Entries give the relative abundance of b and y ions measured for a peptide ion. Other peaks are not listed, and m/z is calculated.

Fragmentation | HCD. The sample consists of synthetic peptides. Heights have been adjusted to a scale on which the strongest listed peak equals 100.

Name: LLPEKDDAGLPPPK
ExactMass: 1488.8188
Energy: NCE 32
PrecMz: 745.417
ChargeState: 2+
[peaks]
> 147.113 9 [y1];
> 227.175 8 [b2];
> 244.166 25 [y2];
> 341.218 26 [y3];
> 438.271 74 [y4];
> 519.285 9 [y10²⁺];
> 583.806 3 [y11²⁺];
> 632.333 100 [y12²⁺];
> 679.414 3 [y7];
> 688.875 7 [y13²⁺];
> 909.468 12 [y9];
> 939.478 6 [b9];
> 1037.563 9 [y10];
> 1052.562 6 [b10];
> 1166.605 6 [y11];
> 1263.658 15 [y12]

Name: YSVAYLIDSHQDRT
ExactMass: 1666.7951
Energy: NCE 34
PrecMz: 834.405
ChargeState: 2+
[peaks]
> 251.103 49 [b2];
> 276.167 45 [y2];
> 350.171 26 [b3];
> 391.194 10 [y3];
> 421.208 30 [b4];
> 486.231 5 [y8²⁺];
> 519.252 15 [y4];
> 542.773 8 [y9²⁺];
> 624.304 6 [y10²⁺];
> 656.311 18 [y5];
> 659.823 11 [y11²⁺];
> 697.356 3 [b6];
> 743.343 100 [y6];
> 858.370 71 [y7];
> 971.454 83 [y8];
> 1084.538 74 [y9];
> 1247.601 55 [y10];
> 1318.639 37 [y11]

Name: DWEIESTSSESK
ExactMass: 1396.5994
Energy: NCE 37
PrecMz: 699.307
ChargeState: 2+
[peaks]
> 147.113 9 [y1];
> 234.145 34 [y2];
> 302.114 100 [b2];
> 363.187 10 [y3];
> 431.156 40 [b3];
> 450.219 27 [y4];
> 537.251 27 [y5];
> 544.240 2 [b4];
> 638.299 18 [y6];
> 725.331 41 [y7];
> 854.374 39 [y8];
> 967.458 28 [y9];
> 1096.500 14 [y10]

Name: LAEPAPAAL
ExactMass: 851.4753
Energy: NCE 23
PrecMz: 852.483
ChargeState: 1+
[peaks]
> 185.128 1 [b2];
> 314.171 4 [b3];
> 371.229 78 [y4];
> 411.224 3 [b4];
> 442.266 2 [y5];
> 482.261 25 [b5];
> 539.319 100 [y6];
> 579.314 2 [b6];
> 650.351 17 [b7];
> 668.361 14 [y7];
> 721.388 35 [b8]

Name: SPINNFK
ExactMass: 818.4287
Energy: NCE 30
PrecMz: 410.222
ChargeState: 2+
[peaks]
> 147.113 10 [y1];
> 185.092 20 [b2];
> 294.181 12 [y2];
> 298.176 2 [b3];
> 366.706 100 [y6²⁺];
> 408.224 11 [y3];
> 522.267 58 [y4];
> 526.262 1 [b5];
> 635.351 72 [y5];
> 732.404 13 [y6]

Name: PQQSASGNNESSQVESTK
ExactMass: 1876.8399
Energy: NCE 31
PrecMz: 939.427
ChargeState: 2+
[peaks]
> 147.113 13 [y1];
> 226.119 100 [b2];
> 248.160 14 [y2];
> 335.193 48 [y3];
> 354.177 56 [b3];
> 441.209 16 [b4];
> 464.235 41 [y4];
> 512.246 12 [b5];
> 563.304 25 [y5];
> 599.278 10 [b6];
> 778.394 14 [y7];
> 826.872 12 [y16²⁺];
> 865.426 41 [y8];
> 994.469 20 [y9];
> 1108.512 15 [y10];
> 1222.555 19 [y11];
> 1279.576 55 [y12];
> 1315.551 10 [b13];
> 1366.608 73 [y13];
> 1414.619 13 [b14];
> 1437.645 34 [y14];
> 1524.677 50 [y15];
> 1543.662 9 [b15];
> 1652.736 27 [y16]

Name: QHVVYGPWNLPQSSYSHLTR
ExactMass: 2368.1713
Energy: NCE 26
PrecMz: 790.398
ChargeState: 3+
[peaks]
> 175.119 2 [y1];
> 266.125 9 [b2];
> 365.193 11 [b3];
> 464.262 5 [b4];
> 475.738 2 [y8²⁺];
> 526.310 4 [y4];
> 541.264 20 [b9²⁺];
> 588.294 76 [y10²⁺];
> 597.806 2 [b10²⁺];
> 613.342 5 [y5];
> 627.325 7 [b5];
> 644.836 15 [y11²⁺];
> 684.346 5 [b6];
> 701.857 7 [y12²⁺];
> 776.405 5 [y6];
> 781.399 11 [b7];
> 843.423 9 [y14²⁺];
> 863.437 13 [y7];
> 871.934 27 [y15²⁺];
> 950.469 22 [y8];
> 953.466 33 [y16²⁺];
> 967.478 5 [b8];
> 1003.000 24 [y17²⁺];
> 1052.534 22 [y18²⁺];
> 1078.528 9 [y9];
> 1081.521 13 [b9];
> 1175.580 100 [y10];
> 1194.605 15 [b10]

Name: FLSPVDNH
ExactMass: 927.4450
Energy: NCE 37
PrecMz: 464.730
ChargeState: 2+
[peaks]
> 156.077 100 [y1];
> 261.160 79 [b2];
> 270.120 88 [y2];
> 291.138 73 [y5²⁺];
> 348.192 6 [b3];
> 385.147 95 [y3];
> 484.215 54 [y4];
> 581.268 68 [y5];
> 668.300 57 [y6];
> 781.384 3 [y7]

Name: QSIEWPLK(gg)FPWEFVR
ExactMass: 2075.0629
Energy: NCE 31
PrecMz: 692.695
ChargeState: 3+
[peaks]
> 175.119 6 [y1];
> 216.098 4 [b2];
> 274.187 2 [y2];
> 329.182 4 [b3];
> 417.219 33 [y6²⁺];
> 421.256 7 [y3];
> 458.225 6 [b4];
> 490.753 7 [y7²⁺];
> 550.298 13 [y4];
> 611.822 7 [y8²⁺];
> 644.304 4 [b5];
> 668.364 2 [y9²⁺];
> 716.890 48 [y10²⁺];
> 736.378 14 [y5];
> 741.357 3 [b6];
> 809.930 13 [y11²⁺];
> 833.430 100 [y6];
> 854.441 5 [b7];
> 980.499 39 [y7];
> 1096.579 2 [b8];
> 1222.637 9 [y8];
> 1243.647 2 [b9];
> 1432.774 3 [y10]

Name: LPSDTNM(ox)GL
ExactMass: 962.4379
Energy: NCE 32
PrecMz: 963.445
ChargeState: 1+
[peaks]
> 211.144 31 [b2];
> 298.176 14 [b3];
> 336.159 43 [y3];
> 413.203 49 [b4];
> 450.202 27 [y4];
> 514.251 31 [b5];
> 551.249 20 [y5];
> 628.294 61 [b6];
> 775.329 27 [b7];
> 832.351 26 [b8];
> 850.361 100 [y8]

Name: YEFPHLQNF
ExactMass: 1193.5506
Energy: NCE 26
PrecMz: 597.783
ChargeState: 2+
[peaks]
> 166.086 25 [y1];
> 280.129 19 [y2];
> 293.113 92 [b2];
> 408.188 3 [y3];
> 440.182 9 [b3];
> 451.730 5 [y7²⁺];
> 458.222 3 [b7²⁺];
> 515.243 11 [b8²⁺];
> 521.272 3 [y4];
> 658.331 19 [y5];
> 674.293 6 [b5];
> 755.383 53 [y6];
> 787.377 9 [b6];
> 902.452 100 [y7];
> 915.436 27 [b7];
> 1029.479 19 [b8];
> 1031.495 23 [y8]